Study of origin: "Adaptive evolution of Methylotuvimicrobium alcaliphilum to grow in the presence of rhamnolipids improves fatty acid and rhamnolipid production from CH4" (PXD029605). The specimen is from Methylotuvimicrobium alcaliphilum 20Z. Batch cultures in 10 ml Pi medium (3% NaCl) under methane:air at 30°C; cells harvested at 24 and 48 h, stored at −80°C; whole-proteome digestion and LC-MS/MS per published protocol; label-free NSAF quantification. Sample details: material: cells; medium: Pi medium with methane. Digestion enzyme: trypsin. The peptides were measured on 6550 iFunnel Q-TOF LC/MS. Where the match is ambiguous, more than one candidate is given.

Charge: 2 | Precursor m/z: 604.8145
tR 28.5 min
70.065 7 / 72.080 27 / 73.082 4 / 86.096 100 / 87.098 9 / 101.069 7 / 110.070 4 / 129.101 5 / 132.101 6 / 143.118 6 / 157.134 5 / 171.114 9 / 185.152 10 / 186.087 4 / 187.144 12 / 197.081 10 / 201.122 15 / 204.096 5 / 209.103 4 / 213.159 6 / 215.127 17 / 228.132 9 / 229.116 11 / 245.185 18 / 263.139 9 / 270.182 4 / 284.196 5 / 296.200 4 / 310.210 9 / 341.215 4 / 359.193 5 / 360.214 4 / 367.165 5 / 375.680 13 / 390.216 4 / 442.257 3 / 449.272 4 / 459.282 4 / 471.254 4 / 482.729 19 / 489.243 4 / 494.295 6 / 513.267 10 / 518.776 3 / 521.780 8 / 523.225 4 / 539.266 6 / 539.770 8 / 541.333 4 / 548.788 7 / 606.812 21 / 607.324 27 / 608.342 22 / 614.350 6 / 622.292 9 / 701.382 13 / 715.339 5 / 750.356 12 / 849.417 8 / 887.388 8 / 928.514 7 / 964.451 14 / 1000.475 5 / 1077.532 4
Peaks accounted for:
mz,ion
72.080,immonium V
86.096,immonium L/I
87.098,immonium L/I 13C
101.069,immonium Q
110.070,immonium H
132.101,y1+
186.087,internal-NA
201.122,internal-EV-CO
209.103,b2+
228.132,internal-VQ
229.116,internal-EV
245.185,y2+
360.214,y3+
367.165,b7-NH3++
375.680,b7++
459.282,y4+
482.729,b9++
523.225,b5+
539.266,b10++
539.770,b10++ 13C
622.292,b6+
750.356,b7+
849.417,b8+
964.451,b9+
1077.532,b10+
Best candidate: AHNAEVQVDLI, 0.99
PTMs: none
Calculated mass: 1207.6197 Da
Cleavages seen: 7 of 10
Organism: Methylotuvimicrobium alcaliphilum
Measured neutral mass: 1207.614 Da
Specificity: one end was not made by the enzyme